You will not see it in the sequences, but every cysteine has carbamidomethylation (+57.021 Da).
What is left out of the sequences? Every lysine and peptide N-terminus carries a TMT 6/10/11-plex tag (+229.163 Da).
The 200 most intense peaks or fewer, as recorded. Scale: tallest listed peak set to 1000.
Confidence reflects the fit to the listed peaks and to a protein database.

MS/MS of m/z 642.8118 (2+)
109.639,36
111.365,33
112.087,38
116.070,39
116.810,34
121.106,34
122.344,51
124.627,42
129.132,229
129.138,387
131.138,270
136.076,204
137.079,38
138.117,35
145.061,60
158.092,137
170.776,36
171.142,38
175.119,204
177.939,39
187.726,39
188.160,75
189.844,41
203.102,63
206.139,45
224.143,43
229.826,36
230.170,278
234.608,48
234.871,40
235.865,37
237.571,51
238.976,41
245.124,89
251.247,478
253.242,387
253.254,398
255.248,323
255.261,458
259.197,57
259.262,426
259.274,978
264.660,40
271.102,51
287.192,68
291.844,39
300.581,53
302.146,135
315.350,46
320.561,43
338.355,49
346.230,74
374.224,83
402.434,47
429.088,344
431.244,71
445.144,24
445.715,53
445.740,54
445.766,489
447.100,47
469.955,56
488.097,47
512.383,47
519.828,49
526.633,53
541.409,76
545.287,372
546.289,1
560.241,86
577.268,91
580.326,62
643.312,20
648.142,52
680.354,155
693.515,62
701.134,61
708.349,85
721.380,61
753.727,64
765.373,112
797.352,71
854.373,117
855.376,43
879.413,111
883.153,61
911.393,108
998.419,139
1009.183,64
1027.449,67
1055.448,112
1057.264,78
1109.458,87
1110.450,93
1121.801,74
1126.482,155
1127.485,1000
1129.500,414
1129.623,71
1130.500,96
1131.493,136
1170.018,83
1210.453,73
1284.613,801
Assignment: GSGGGYGGGSGSR (prob. 99%)
Modifications: only the fixed ones
Explained intensity: 33%
Cleavages seen: 9 of 12
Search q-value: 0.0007
Organism: Homo sapiens
Observed mass: 1283.609 Da
Peptide ends: one end was not made by the enzyme
Identified fragments:
112.087,immonium R-NH3
129.132,reporter
129.138,reporter
131.138,reporter
136.076,immonium Y
137.079,immonium Y isotope
158.092,y1-NH3
175.119,y1
230.170,whole tag
245.124,y2-NH3
259.197,a1
287.192,b1
302.146,y3-NH3
346.230,a2
374.224,b2
431.244,b3
545.287,b5
546.289,b5 isotope
560.241,y7-NH3
577.268,y7
680.354,a6
708.349,b6
765.373,b7
797.352,y9
854.373,y10
855.376,y10 isotope
879.413,b9
911.393,y11
998.419,y12
1284.613,p

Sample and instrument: Taxonomy: Cyprinodon variegatus. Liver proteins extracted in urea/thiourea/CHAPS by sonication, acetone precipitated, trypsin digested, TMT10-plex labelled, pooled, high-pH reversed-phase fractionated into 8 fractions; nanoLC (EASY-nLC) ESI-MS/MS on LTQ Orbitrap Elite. Sample conditions: run type: fraction series; material: liver; sex: male; TMT mix: 5 ethinyl estradiol 100 ng/L pools and 5 solvent control (DMSO) pools; time: 7 days exposure. Proteolysis was carried out with trypsin. The instrument was LTQ Orbitrap Elite.